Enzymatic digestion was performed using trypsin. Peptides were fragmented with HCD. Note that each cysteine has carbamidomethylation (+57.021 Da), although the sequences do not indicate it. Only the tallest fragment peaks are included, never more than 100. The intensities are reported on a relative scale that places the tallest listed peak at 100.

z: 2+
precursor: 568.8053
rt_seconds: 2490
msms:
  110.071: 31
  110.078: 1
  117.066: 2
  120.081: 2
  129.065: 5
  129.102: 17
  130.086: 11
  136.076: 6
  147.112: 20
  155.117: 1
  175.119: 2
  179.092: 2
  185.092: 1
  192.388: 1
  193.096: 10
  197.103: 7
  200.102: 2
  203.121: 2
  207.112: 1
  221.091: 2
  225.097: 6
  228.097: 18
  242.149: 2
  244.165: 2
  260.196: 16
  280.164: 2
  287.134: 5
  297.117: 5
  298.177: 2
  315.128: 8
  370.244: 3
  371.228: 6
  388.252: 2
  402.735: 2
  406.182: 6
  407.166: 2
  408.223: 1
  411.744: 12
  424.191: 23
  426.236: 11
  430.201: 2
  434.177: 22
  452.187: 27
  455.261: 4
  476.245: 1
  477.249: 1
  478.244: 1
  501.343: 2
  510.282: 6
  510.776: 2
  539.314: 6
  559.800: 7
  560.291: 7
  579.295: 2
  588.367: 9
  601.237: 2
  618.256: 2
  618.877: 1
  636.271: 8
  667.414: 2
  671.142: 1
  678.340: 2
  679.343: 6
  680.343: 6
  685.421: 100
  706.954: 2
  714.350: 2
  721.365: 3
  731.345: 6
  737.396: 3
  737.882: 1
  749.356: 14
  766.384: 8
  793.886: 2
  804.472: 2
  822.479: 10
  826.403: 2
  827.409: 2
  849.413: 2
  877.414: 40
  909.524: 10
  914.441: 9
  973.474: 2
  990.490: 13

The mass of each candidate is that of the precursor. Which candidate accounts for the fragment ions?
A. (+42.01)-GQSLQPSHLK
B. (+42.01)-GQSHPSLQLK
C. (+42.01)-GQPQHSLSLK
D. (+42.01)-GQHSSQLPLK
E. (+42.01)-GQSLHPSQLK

B; (+42.01)-GQSHPSLQLK.

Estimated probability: 99%
Annotated peaks: [(110.071, "Imm-H"), (129.102, "y1-H2O"), (130.086, "y1-NH3"), (147.112, "y1"), (185.092, "PS internal"), (197.103, "SH-CO internal"), (200.102, "a2"), (225.097, "SH internal"), (228.097, "b2"), (242.149, "LQ internal"), (260.196, "y2"), (280.164, "PSL-H2O internal"), (287.134, "a3"), (297.117, "b3-H2O"), (298.177, "PSL internal"), (315.128, "b3"), (370.244, "y3-H2O"), (371.228, "y3-NH3"), (388.252, "y3"), (402.735, "y7-H2O++"), (411.744, "y7++"), (424.191, "a4"), (426.236, "PSLQ internal"), (430.201, "b8-H2O++"), (434.177, "b4-H2O"), (452.187, "b4"), (455.261, "y8++"), (501.343, "y4"), (510.282, "y9-H2O++"), (510.776, "y9-NH3++"), (539.314, "PSLQL internal"), (559.800, "prec-H2O++"), (560.291, "prec-NH3++"), (588.367, "y5"), (618.256, "b6-H2O"), (636.271, "b6"), (667.414, "y6-H2O"), (685.421, "y6"), (721.365, "a7"), (731.345, "b7-H2O"), (749.356, "b7"), (804.472, "y7-H2O"), (822.479, "y7"), (849.413, "a8"), (877.414, "b8"), (909.524, "y8"), (973.474, "b9-NH3"), (990.490, "b9")]